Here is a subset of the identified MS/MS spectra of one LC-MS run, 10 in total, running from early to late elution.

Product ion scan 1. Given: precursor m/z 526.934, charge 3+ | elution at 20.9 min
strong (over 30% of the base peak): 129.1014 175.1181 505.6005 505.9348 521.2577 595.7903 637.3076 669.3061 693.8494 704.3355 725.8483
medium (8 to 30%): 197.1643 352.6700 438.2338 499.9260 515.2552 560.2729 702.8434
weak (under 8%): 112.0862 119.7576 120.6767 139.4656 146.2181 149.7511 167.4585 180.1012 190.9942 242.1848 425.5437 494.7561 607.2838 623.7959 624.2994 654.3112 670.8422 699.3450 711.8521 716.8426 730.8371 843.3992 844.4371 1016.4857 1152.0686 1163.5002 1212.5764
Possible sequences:
  KLM(+15.99)AMQRPGPYDR	near certain
Labelled peaks:
| m/z | ion |
|---|---|
| 112.0862 | imm(R-NH3) |
| 175.1181 | y_1 |
| 242.1848 | b_2 |
| 352.6700 | y_6 2+ |
| 438.2338 | b_7 2+ |
| 494.7561 | y_8 2+ |
| 505.6005 | prec-CH4SO 3+ |
| 505.9348 | prec-CH4SO 3+ 13C |
| 521.2577 | prec-NH3 3+ |
| 560.2729 | y_9 2+ |
| 595.7903 | y_10 2+ |
| 607.2838 | y_5 |
| 637.3076 | y_11-CH4SO 2+ |
| 669.3061 | y_11 2+ |
| 693.8494 | y_12-CH4SO 2+ |
| 702.8434 | b_12 2+ |
| 704.3355 | y_6 |
| 716.8426 | y_12-H2O 2+ |
| 725.8483 | y_12 2+ |
| 843.3992 | y_7-NH3 |

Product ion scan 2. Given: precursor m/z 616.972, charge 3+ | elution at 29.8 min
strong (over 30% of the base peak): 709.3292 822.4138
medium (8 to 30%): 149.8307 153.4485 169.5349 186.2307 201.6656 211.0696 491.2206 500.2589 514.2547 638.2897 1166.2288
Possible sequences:
  NHIKSSC(+57.02)SLIAFNSDR	very likely
Labelled peaks:
| m/z | ion |
|---|---|
| 491.2206 | y_4 |
| 514.2547 | b_9 2+ |
| 638.2897 | y_5 |
| 709.3292 | y_6 |
| 822.4138 | y_7 |

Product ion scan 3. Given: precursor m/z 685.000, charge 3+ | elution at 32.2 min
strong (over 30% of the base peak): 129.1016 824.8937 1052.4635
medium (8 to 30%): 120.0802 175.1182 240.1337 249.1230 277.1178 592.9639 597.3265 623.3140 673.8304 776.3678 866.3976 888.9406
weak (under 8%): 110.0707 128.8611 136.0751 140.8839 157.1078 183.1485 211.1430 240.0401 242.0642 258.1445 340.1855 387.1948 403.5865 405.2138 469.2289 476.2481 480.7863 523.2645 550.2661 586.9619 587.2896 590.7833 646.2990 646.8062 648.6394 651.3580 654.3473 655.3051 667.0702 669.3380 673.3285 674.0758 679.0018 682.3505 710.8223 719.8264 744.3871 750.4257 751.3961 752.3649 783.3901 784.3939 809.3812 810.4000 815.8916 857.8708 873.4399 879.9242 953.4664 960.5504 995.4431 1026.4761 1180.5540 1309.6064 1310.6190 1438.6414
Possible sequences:
  FEKPLEEKGEGGEFSVDR	near certain
Labelled peaks:
| m/z | ion |
|---|---|
| 120.0802 | imm(F) |
| 157.1078 | y_1-H2O |
| 175.1182 | y_1 |
| 183.1485 | int(PL-CO) |
| 211.1430 | int(PL) |
| 240.1337 | int(EK-H2O) |
| 249.1230 | a_2 |
| 258.1445 | int(EK) |
| 277.1178 | b_2 |
| 340.1855 | int(PLE) |
| 405.2138 | b_3 |
| 469.2289 | int(PLEE) |
| 476.2481 | y_4 |
| 550.2661 | y_15 3+ |
| 590.7833 | y_11 2+ |
| 592.9639 | y_16 3+ |
| 597.3265 | int(PLEEK) |
| 623.3140 | y_5 |
| 646.2990 | y_12-H2O 2+ |
| 646.8062 | y_12-H2O 2+ 13C |
| 654.3473 | int(PLEEKG) |
| 655.3051 | y_12 2+ |
| 679.0018 | prec-H2O 3+ |
| 710.8223 | y_13-H2O 2+ |
| 719.8264 | y_13 2+ |
| 744.3871 | b_6 |
| 752.3649 | y_6 |
| 776.3678 | y_14 2+ |
| 809.3812 | y_7 |
| 815.8916 | y_15-H2O 2+ |
| 824.8937 | y_15 2+ |
| 866.3976 | y_8 |
| 873.4399 | b_7 |
| 888.9406 | y_16 2+ |
| 953.4664 | y_17 2+ |
| 995.4431 | y_9 |
| 1052.4635 | y_10 |
| 1180.5540 | y_11 |
| 1309.6064 | y_12 |
| 1310.6190 | y_12 13C |
| 1438.6414 | y_13 |

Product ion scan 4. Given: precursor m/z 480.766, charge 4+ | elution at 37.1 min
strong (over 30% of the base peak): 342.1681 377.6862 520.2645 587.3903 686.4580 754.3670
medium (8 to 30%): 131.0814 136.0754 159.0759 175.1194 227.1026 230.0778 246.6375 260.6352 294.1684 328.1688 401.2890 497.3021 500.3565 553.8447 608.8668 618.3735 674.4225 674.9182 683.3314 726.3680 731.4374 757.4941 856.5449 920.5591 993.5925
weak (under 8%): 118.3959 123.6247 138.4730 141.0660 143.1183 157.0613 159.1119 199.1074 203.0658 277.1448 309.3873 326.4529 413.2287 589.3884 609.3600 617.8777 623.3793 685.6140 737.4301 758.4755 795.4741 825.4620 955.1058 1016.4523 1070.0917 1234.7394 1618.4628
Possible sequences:
  ASDGGANIQLHAQQLLKR	near certain
Labelled peaks:
| m/z | ion |
|---|---|
| 131.0814 | a_2 |
| 141.0660 | b_2-H2O |
| 159.0759 | b_2 |
| 175.1194 | y_1 |
| 497.3021 | y_8 2+ |
| 553.8447 | y_9 2+ |
| 609.3600 | y_10-NH3 2+ |
| 617.8777 | y_10 2+ |
| 618.3735 | y_10 2+ 13C |
| 674.4225 | y_11 2+ |
| 674.9182 | y_11 2+ 13C |
| 731.4374 | y_12 2+ |
| 795.4741 | y_14 2+ |
| 856.5449 | y_7 |
| 993.5925 | y_8 |
| 1234.7394 | y_10 |

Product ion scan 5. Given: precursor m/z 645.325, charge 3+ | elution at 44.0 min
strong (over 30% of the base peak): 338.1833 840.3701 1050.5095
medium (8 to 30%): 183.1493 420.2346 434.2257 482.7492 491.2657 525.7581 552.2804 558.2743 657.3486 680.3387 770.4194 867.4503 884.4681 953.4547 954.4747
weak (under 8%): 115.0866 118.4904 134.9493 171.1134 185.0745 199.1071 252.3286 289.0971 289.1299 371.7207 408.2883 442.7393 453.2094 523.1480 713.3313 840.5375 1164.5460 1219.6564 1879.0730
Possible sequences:
  PTC(+57.02)KAVLNPLC(+57.02)QVDYR	near certain
Labelled peaks:
| m/z | ion |
|---|---|
| 171.1134 | a_2 |
| 199.1071 | b_2 |
| 289.0971 | int(C(+57.02)Q) |
| 338.1833 | y_2 |
| 434.2257 | b_8-NH3 2+ |
| 442.7393 | b_8 2+ |
| 453.2094 | y_3 |
| 482.7492 | b_9-NH3 2+ |
| 491.2657 | b_9 2+ |
| 525.7581 | y_8 2+ |
| 552.2804 | y_4 |
| 558.2743 | b_5 |
| 657.3486 | b_6 |
| 680.3387 | y_5 |
| 713.3313 | int(PLC(+57.02)QVD) |
| 770.4194 | b_7 |
| 840.3701 | y_6 |
| 867.4503 | b_8-NH3 |
| 884.4681 | b_8 |
| 953.4547 | y_7 |
| 1050.5095 | y_8 |
| 1164.5460 | y_9 |

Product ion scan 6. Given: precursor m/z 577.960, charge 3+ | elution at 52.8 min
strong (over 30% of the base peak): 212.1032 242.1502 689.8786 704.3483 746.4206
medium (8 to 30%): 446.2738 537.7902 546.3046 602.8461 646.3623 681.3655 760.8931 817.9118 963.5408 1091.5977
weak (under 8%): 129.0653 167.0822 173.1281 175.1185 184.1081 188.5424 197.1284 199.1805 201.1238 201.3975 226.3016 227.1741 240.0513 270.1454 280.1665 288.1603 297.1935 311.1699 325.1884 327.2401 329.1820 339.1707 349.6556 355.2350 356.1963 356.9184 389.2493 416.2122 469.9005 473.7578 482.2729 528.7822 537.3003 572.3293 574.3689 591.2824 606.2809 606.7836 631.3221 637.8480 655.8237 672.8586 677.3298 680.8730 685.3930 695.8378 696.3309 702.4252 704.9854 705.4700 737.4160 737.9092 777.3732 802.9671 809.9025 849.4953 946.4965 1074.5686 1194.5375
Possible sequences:
  PNIPVYRDWEMVGR	near certain
Labelled peaks:
| m/z | ion |
|---|---|
| 175.1185 | y_1 |
| 184.1081 | a_2 |
| 212.1032 | b_2 |
| 297.1935 | a_3 |
| 325.1884 | b_3 |
| 469.9005 | y_11 3+ |
| 591.2824 | y_5 |
| 606.2809 | y_9 2+ |
| 606.7836 | y_9 2+ 13C |
| 631.3221 | int(PVYRD) |
| 655.8237 | y_10 2+ |
| 695.8378 | y_11-NH3 2+ |
| 704.3483 | y_11 2+ |
| 760.8931 | y_12 2+ |
| 777.3732 | y_6 |
| 817.9118 | y_13 2+ |
| 1194.5375 | y_9-NH3 |

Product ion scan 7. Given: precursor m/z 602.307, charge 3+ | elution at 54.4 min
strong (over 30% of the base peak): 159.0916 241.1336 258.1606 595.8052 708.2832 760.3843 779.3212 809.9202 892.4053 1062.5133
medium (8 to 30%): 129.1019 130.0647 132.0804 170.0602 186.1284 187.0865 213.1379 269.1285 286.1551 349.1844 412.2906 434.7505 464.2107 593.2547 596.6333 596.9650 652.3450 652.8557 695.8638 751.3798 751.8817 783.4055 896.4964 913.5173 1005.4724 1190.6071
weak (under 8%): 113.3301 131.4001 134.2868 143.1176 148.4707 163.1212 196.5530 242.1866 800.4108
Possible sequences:
  WVESLKGILADEDSSR	near certain
Labelled peaks:
| m/z | ion |
|---|---|
| 159.0916 | imm(W) |
| 242.1866 | int(LK) |
| 258.1606 | a_2 |
| 286.1551 | b_2 |
| 349.1844 | y_3 |
| 412.2906 | int(LKGI) |
| 464.2107 | y_4 |
| 593.2547 | y_5 |
| 595.8052 | y_11 2+ |
| 596.6333 | prec-NH3 3+ |
| 596.9650 | prec-NH3 3+ 13C |
| 652.3450 | y_12 2+ |
| 695.8638 | y_13 2+ |
| 708.2832 | y_6 |
| 751.3798 | y_14-H2O 2+ |
| 751.8817 | y_14-NH3 2+ |
| 760.3843 | y_14 2+ |
| 779.3212 | y_7 |
| 783.4055 | b_7-NH3 |
| 809.9202 | y_15 2+ |
| 892.4053 | y_8 |
| 896.4964 | b_8-NH3 |
| 913.5173 | b_8 |
| 1062.5133 | y_10 |
| 1190.6071 | y_11 |

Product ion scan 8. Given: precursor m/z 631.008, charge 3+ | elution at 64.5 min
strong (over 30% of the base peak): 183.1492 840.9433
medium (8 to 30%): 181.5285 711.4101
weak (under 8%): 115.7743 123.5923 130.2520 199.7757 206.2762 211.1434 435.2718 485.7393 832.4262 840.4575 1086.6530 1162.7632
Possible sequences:
  PIPPRDEVFEYIIFR	very likely
Labelled peaks:
| m/z | ion |
|---|---|
| 183.1492 | a_2 |
| 211.1434 | b_2 |
| 435.2718 | y_3 |
| 711.4101 | y_5 |
| 832.4262 | y_13-NH3 2+ |
| 840.4575 | y_6 |
| 840.9433 | y_13 2+ |

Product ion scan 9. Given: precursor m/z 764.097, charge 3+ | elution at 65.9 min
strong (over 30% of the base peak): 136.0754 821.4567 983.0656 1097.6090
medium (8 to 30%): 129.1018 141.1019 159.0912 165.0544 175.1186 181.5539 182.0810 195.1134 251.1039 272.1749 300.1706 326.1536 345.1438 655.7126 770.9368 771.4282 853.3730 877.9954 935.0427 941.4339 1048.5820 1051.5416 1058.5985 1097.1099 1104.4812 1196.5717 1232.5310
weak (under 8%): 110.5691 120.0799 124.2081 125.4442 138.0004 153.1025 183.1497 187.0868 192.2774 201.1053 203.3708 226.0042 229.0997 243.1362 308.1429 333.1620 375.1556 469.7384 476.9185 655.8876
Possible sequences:
  PPMPLITTEALQMVQLRPVR	very likely
Labelled peaks:
| m/z | ion |
|---|---|
| 175.1186 | y_1 |
| 195.1134 | b_2 |
| 308.1429 | b_3-H2O |
| 326.1536 | b_3 |
| 655.7126 | y_17 3+ |
| 655.8876 | y_11 2+ |
| 770.9368 | y_13 2+ |
| 821.4567 | y_14 2+ |
| 877.9954 | y_15 2+ |
| 983.0656 | y_17 2+ |
| 1048.5820 | y_18 2+ |
| 1051.5416 | b_10 |
| 1058.5985 | b_19 2+ |
| 1097.1099 | y_19 2+ |
| 1097.6090 | y_19 2+ 13C |

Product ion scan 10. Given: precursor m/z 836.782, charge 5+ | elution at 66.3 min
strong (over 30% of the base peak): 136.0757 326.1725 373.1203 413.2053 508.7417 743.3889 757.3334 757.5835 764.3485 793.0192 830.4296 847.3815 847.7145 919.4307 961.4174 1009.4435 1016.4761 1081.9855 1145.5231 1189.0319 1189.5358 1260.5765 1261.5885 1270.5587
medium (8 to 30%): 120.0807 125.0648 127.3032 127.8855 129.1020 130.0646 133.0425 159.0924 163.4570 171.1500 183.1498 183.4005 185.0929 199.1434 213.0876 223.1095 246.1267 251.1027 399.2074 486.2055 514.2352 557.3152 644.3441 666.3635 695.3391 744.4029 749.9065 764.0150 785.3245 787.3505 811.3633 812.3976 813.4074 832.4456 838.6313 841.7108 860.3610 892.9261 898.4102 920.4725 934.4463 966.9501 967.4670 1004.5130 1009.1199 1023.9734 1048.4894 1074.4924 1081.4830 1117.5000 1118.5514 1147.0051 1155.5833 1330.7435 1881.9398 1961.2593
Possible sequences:
  LLC(+57.02)VAWSPLDPDC(+57.02)IYSGADDFC(+57.02)VHKWLTSMQDHSR	very likely
Labelled peaks:
| m/z | ion |
|---|---|
| 120.0807 | imm(F) |
| 133.0425 | imm(C(cam)) |
| 136.0757 | imm(Y) |
| 159.0924 | imm(W) |
| 326.1725 | int(PLD) |
| 373.1203 | int(PDC(+57.02)) |
| 399.2074 | y_3 |
| 413.2053 | int(SPLD) |
| 486.2055 | int(PDC(+57.02)I) |
| 514.2352 | y_4 |
| 557.3152 | b_5 |
| 743.3889 | b_6 |
| 764.0150 | y_19 3+ |
| 764.3485 | y_19 3+ 13C |
| 793.0192 | y_20 3+ |
| 812.3976 | b_7-H2O |
| 830.4296 | b_7 |
| 847.3815 | y_21 3+ |
| 847.7145 | y_21 3+ 13C |
| 860.3610 | y_7 |
| 892.9261 | y_14 2+ |
| 961.4174 | y_8 |
| 1009.1199 | y_25 3+ |
| 1023.9734 | y_16 2+ |
| 1074.4924 | y_9 |
| 1081.4830 | y_17 2+ |
| 1081.9855 | y_17 2+ 13C |
| 1117.5000 | y_28 3+ |
| 1145.5231 | y_19 2+ |
| 1155.5833 | b_10 |
| 1189.0319 | y_20 2+ |
| 1189.5358 | y_20 2+ 13C |
| 1260.5765 | y_10 |
| 1261.5885 | y_10 13C |
| 1270.5587 | y_21 2+ |

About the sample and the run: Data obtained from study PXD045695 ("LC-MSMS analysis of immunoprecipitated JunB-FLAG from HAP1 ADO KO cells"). The biological source of the sample is Homo sapiens. Sample conditions: strain: HAP1; material: cells; genotype: ADO knockout, transfected with JUNB-FLAG plasmid; health: chronic myelogenous leukemia derived cell line; treatment: non-targeting control siRNA; dose: 25 nM siRNA; medium: IMDM; extract: JUNB-FLAG immunoprecipitation (Flag-Trap), Arg-C digest. Instrument and fragmentation method: Orbitrap Eclipse, HCD.